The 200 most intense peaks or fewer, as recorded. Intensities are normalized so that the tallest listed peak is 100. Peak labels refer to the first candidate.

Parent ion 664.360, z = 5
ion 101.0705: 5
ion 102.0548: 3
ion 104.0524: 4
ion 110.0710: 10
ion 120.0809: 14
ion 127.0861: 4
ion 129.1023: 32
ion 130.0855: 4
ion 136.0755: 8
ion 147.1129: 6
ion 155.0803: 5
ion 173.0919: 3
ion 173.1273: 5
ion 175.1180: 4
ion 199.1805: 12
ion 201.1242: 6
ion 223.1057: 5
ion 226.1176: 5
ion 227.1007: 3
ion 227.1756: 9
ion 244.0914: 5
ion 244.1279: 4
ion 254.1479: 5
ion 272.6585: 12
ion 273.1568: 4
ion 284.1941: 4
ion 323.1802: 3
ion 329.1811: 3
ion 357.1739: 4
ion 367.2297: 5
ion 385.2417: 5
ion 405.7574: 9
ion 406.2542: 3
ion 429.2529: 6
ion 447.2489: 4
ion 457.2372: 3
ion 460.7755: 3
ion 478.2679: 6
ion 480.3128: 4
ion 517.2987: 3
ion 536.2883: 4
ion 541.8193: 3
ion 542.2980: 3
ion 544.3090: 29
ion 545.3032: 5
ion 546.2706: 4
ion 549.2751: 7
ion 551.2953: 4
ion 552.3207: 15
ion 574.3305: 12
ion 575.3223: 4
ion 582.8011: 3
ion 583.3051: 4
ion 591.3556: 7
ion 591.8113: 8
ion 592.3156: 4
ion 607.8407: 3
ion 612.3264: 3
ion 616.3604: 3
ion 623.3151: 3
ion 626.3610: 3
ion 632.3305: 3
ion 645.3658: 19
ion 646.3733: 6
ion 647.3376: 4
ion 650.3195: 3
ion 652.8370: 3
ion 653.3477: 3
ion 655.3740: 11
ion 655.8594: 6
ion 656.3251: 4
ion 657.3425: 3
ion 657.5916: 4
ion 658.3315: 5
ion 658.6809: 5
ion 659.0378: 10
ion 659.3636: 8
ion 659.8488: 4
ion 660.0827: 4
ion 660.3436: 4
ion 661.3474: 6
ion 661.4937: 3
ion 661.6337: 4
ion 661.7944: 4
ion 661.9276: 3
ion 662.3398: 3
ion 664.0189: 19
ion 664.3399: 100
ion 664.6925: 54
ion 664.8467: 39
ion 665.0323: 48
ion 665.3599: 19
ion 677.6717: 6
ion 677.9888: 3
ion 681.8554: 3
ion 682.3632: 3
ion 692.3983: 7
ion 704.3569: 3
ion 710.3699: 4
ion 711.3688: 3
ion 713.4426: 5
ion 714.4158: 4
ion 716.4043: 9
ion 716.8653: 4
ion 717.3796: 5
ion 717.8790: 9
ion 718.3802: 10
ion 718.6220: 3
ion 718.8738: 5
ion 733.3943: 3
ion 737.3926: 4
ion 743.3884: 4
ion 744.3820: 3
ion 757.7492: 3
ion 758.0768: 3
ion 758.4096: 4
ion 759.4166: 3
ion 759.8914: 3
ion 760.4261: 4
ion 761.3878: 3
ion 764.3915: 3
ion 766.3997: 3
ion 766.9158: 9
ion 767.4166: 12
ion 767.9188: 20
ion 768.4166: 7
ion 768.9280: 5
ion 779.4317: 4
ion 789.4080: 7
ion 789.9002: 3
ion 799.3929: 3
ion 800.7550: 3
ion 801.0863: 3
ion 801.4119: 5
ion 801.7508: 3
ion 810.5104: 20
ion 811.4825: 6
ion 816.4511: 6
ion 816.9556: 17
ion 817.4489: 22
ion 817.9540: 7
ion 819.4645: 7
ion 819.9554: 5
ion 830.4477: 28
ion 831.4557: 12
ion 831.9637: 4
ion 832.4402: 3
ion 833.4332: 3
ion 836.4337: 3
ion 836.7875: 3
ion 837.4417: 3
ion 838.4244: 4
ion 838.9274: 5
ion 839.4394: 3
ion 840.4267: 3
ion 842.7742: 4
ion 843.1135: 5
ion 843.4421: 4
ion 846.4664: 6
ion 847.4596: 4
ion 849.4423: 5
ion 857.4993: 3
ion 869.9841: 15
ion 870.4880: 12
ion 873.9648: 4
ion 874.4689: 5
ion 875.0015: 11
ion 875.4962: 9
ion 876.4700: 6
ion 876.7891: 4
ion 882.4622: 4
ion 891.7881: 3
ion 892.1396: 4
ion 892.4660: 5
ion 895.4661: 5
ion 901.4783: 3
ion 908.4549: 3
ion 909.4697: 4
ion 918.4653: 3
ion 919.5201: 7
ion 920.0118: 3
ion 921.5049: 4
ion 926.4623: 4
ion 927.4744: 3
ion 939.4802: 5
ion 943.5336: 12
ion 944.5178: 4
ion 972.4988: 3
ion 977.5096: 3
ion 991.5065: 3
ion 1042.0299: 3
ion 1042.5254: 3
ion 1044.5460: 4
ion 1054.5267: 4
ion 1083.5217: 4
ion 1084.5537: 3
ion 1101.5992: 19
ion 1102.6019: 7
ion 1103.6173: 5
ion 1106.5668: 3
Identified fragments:
ion	m/z
y1	147.1129
y5	447.2489
y6	544.3090
y6++	272.6585
y7	645.3658
y7++	323.1802
y9	849.4423
y12	1106.5668
y23+++	757.7492
y24+++	800.7550
b4	478.2679
b5	591.3556
b6	692.3983
b24+++	842.7742
y1-H2O	129.1023
y1-NH3	130.0855
y2-NH3	201.1242
y5-H2O	429.2529
y10-H2O	918.4653
y16-H2O++	766.9158
b5-NH3	574.3305
b8-NH3	901.4783
b14-NH3++	743.3884
a2	223.1057
int PAG	226.1176
int ASLI	385.2417
E immonium	102.0548
H immonium	110.0710
F immonium	120.0809
Y immonium	136.0755
y7 isotope	646.3733
y23+++ isotope	758.0768
y23+++ 2nd isotope	758.4096
y16-H2O++ isotope	767.4166
y16-H2O++ 2nd isotope	767.9188
y16-H2O++ 3rd isotope	768.4166
y24+++ isotope	801.0863
b24+++ isotope	843.1135
b24+++ 2nd isotope	843.4421
ID: SYKVLTPEEAASLIKHGHHIGLSGFTPAGTAK
Estimated confidence: probable, 90%
Mods: none
Elemental formula: C150H237N41O44
Calculated mass: 3316.7568 Da
Share of listed intensity explained: 22%
Backbone bonds with an ion: 12 of 31
Order not fixed by the main ion series: S1-V4, P7-E8, A10-I20, G21-S23, A28-A31

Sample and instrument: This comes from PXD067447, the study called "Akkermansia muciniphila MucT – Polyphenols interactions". Sample origin: Akkermansia muciniphila ATCC BAA-835. The sample: strain: MucT (ATCC BAA-835); material: cells; medium: basal medium; treatment: vehicle control; time: 12 h. Protein digestion was performed with trypsin. Tandem mass spectra were obtained on Orbitrap Exploris 480 by means of HCD fragmentation.